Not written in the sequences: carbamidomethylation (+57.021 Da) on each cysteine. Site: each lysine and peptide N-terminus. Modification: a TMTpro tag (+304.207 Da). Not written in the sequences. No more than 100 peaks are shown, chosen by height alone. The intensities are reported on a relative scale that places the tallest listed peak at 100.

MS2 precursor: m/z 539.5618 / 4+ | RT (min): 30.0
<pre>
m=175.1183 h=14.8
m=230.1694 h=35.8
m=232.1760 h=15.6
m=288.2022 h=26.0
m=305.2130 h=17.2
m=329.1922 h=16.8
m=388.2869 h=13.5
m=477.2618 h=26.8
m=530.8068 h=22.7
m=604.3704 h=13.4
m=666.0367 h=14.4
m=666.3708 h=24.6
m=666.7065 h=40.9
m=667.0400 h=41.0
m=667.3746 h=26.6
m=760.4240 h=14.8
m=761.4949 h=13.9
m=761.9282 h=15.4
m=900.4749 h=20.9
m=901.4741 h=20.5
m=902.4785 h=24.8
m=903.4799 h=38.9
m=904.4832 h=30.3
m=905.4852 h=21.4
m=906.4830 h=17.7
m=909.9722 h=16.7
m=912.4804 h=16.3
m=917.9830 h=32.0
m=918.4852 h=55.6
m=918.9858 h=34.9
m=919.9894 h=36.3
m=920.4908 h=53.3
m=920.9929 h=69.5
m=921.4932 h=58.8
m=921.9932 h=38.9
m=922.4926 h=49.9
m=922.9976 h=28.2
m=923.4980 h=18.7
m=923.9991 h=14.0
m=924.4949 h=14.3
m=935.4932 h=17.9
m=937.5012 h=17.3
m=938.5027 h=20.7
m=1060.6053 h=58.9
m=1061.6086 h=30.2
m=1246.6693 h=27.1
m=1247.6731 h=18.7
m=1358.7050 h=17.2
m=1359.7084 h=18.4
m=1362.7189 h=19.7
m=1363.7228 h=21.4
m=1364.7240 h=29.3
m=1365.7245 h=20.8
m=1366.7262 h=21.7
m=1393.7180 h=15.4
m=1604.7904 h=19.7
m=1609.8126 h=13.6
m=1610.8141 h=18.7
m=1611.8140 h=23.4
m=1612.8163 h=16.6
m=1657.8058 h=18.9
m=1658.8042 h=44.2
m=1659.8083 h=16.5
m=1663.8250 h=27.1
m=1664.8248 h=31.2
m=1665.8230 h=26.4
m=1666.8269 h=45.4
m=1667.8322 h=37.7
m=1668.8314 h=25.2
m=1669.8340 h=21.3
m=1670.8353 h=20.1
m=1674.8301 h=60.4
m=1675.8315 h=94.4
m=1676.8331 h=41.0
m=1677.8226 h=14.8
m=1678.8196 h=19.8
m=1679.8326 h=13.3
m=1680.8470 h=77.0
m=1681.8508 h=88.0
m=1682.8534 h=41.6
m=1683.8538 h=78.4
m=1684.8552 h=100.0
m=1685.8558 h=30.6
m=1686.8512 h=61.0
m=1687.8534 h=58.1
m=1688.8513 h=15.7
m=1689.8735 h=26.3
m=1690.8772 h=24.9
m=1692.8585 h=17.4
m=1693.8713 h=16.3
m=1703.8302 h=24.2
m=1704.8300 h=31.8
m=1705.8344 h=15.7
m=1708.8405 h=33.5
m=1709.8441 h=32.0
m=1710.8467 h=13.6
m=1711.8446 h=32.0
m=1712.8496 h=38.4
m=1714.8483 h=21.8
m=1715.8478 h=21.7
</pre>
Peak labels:
ion	m/z
y1 +R	175.1183
y3 +GP	329.1922
y4 +K	761.4949
y7 +P[Oxidation]GE	1060.6053
y7++	530.8068
y9 +GE	1246.6693
b2 +GD	477.2618
intact tag	305.2130
y7 13C	1061.6086
y9 13C	1247.6731
Candidates, best first:
#1 GDKGEP[Oxidation]GEKGPR - 0.40
Neutral mass: 2154.218 Da

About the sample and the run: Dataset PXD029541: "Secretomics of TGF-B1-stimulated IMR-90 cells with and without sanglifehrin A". The sample is from Homo sapiens. Recorded for this sample: strain: IMR-90; material: lung fibroblast culture supernatant (secretome); method: TMT multiplexed, Orbitrap Fusion Lumos; extract: tryptic peptides. Digestion: trypsin.